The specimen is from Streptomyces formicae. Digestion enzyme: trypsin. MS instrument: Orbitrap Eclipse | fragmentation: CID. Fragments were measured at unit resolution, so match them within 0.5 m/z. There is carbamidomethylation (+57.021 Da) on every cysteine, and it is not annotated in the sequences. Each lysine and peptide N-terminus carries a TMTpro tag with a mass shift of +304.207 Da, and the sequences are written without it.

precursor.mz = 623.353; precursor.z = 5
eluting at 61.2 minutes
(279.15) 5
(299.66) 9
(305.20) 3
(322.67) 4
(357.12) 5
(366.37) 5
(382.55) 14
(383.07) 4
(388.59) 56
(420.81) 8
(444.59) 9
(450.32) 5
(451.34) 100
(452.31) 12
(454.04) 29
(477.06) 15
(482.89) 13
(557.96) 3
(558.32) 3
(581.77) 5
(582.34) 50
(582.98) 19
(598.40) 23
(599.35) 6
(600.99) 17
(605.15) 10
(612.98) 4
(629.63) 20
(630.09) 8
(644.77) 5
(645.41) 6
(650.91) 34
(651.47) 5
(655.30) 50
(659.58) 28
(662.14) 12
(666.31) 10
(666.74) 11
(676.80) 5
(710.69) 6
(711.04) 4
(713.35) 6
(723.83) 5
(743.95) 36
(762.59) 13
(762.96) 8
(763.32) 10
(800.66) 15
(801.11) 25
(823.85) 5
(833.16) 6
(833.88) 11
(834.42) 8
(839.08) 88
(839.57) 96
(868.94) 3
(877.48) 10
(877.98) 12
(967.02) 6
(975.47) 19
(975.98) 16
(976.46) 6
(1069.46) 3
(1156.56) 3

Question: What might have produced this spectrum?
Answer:
1) HDSSKPVSPLRPGYVGNDFK (prob. 99%)

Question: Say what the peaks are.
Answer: 451.34 y1 +K, 598.40 y2 +F, 299.66 y2++, 833.88 y12++, 877.98 y13++ +S, 279.15 b2++ +HD, 322.67 b3++ +S, 366.37 b4++ +S, 582.34 b5++ +K, 605.15 b11+++, 743.95 b15+++, 801.11 b17+++ +GN, 839.57 b18+++ +D, 650.91 y15+++ or y9++, 452.31 y1 isotope, 599.35 y2 isotope

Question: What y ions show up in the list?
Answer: y1, y2, y12 and y13.

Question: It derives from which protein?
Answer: Isochorismatase (KY5_4524c, A0A291QD41), residues 55 to 74.

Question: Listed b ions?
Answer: b2, b3, b4, b5, b11, b15, b17 and b18.

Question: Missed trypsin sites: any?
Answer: The peptide contains none.